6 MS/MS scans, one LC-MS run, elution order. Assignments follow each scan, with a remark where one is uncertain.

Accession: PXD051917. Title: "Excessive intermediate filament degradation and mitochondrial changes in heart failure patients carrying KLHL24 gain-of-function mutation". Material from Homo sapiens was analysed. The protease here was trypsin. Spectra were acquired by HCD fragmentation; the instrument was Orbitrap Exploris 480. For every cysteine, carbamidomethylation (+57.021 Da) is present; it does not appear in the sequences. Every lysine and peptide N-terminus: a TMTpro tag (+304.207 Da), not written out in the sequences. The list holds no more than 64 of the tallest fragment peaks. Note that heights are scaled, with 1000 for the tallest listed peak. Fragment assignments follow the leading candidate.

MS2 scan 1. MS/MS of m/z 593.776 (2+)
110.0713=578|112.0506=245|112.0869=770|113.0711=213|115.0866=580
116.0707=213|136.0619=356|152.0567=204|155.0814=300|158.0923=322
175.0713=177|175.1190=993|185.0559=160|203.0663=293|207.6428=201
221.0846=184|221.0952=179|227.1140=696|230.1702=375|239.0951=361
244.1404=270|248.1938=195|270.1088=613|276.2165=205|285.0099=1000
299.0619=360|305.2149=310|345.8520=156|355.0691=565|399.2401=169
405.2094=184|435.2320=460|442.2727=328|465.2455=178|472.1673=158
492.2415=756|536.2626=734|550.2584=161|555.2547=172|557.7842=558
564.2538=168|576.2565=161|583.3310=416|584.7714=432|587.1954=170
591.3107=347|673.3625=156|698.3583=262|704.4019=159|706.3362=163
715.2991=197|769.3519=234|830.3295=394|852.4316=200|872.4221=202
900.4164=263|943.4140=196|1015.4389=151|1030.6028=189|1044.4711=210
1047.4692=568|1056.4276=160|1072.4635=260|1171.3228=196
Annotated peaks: no ion series assigned
Best candidate: unknown

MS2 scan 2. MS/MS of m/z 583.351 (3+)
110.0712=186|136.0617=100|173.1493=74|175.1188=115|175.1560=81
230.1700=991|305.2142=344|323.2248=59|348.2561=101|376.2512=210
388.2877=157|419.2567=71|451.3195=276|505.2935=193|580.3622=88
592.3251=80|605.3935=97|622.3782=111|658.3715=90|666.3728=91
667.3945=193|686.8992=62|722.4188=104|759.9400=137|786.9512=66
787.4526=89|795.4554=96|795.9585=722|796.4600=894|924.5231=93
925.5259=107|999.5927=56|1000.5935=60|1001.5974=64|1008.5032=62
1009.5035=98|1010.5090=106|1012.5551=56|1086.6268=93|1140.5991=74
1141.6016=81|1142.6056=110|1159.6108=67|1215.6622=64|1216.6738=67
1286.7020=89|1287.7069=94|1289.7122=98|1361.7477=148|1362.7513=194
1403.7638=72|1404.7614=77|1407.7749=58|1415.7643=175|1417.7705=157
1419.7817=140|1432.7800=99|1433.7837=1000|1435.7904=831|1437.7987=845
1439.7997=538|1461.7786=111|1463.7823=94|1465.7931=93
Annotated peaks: 305.2142 cleaved tag, 451.3195 y1, 376.2512 b1, 505.2935 b2, 622.3782 y6(2+), 348.2561 a1, 592.3251 b3, 686.8992 y7(2+)
Best candidate: AESGEKSK
Confidence: tentative, 55%

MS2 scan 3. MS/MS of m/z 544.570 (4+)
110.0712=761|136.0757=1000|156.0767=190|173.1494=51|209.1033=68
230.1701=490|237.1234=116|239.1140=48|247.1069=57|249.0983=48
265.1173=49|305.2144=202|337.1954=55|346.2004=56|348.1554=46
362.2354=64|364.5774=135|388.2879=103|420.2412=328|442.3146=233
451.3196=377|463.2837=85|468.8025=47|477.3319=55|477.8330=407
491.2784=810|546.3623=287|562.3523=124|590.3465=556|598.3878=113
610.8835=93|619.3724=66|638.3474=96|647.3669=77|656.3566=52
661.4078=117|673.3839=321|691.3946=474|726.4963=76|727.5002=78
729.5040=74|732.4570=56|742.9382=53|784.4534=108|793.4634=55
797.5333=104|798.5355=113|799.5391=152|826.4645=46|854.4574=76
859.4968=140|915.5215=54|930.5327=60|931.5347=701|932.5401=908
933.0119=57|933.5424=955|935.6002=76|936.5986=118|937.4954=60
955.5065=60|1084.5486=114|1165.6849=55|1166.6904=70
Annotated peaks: 136.0757 imm. Y, 477.8330 y3(2+), 451.3196 y1, 442.3146 y2(2+), 305.2144 cleaved tag, 661.4078 y6(2+), 854.4574 b5, 826.4645 a5
Best candidate: FLDSSGYFAKK
Confidence: tentative, 40%

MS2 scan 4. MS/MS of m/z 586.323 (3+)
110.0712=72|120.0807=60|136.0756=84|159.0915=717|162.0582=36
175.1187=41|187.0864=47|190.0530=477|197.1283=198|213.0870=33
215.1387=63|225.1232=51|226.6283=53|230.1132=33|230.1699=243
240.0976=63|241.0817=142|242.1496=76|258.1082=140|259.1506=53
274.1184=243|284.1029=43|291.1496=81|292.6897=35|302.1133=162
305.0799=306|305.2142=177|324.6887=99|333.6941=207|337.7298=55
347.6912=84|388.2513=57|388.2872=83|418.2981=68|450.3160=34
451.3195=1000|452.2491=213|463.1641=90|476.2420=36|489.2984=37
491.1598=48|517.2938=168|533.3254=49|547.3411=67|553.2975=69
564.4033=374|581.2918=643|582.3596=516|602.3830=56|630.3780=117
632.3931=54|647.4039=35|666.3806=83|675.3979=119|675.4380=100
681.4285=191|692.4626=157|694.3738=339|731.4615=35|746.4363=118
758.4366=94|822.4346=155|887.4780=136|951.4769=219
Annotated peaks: 451.3195 y1, 159.0915 imm. W, 305.2142 cleaved tag, 675.3979 b3, 746.4363 b4, 418.2981 b1, 547.3411 b2, 647.4039 a3
Best candidate: LEQAWMNEK
Confidence: tentative, 40%
Probably co-isolated: M[Oxidation]ELQEIQLK/3 at m/z 586.01, with 564.4033 y2, 581.2918 b2, 692.4626 y3, 694.3738 b3, 822.4346 b4, 951.4769 b5

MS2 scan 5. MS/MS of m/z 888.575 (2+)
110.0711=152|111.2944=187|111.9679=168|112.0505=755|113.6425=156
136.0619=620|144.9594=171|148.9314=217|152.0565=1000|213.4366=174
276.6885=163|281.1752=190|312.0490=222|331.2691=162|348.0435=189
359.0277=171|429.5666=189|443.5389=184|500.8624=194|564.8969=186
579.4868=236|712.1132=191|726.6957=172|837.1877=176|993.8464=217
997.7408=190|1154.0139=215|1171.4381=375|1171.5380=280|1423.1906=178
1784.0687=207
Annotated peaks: no ion series assigned
Best candidate: unknown

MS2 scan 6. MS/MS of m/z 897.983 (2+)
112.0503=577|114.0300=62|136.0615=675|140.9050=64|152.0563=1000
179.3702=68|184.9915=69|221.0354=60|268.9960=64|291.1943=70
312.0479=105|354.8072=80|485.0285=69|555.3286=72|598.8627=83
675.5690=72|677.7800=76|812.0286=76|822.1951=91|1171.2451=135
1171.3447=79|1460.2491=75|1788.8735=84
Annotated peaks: no ion series assigned
Best candidate: no confident match